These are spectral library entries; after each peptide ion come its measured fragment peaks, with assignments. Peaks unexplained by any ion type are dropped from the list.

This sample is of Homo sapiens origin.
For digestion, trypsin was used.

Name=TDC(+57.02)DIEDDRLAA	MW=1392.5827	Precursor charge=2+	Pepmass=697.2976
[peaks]
430.278,17 y4
492.134,26 b4
545.299,53 y5
560.713,20 b9^2
589.260,22 y10^2
605.223,33 b5
644.263,20 b11-NH3^2
660.332,26 y6
789.375,100 y7
902.456,36 y8
1017.483,44 y9
1177.522,43 y10
Estimated confidence: almost certain, 99%